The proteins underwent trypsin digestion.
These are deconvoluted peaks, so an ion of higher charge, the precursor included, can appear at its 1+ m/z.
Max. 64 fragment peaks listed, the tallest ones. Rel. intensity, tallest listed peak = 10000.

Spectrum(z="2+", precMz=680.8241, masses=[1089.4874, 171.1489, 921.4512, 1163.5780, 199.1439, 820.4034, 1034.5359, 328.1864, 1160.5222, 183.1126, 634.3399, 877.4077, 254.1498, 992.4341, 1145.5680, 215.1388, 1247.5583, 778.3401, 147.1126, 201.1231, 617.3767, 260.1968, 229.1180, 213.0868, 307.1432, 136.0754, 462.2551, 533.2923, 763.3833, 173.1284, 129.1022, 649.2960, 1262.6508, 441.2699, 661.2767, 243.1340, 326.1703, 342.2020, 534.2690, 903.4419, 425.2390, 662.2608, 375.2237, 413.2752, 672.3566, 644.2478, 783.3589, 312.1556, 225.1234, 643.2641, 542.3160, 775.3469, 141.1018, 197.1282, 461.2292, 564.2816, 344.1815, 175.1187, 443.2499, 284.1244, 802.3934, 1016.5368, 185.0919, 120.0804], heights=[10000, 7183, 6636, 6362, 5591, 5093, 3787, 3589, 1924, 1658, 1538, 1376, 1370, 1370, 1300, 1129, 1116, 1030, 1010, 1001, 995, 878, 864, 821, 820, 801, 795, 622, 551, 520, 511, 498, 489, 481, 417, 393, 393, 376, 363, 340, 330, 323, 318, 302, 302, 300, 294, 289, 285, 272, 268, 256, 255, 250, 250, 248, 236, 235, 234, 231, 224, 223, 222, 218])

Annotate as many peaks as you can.
y1 +K = 147.1126; y2 +C[Carbamidomethyl] = 307.1432; y4 +NI = 534.2690; y5 +D = 649.2960; y6 +E = 778.3401; y7 +V = 877.4077; y8 +D = 992.4341; y9 +P = 1089.4874; y10 +A = 1160.5222; y11 +S = 1247.5583; b2 +IS = 201.1231; y1-18 = 129.1022; b2-18 = 183.1126; b3-18 = 254.1498; a2 = 173.1284; internal APD = 284.1244; internal PDV = 312.1556

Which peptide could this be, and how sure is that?
ISAPDVEDNIC[Carbamidomethyl]K (0.99)

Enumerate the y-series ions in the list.
y1, y2, y4, y5, y6, y7, y8, y9, y10 and y11.

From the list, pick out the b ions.
b2.

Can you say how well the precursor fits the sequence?
The computed m/z is 680.8243; the error is therefore -0.3 ppm.

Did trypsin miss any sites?
Zero missed sites.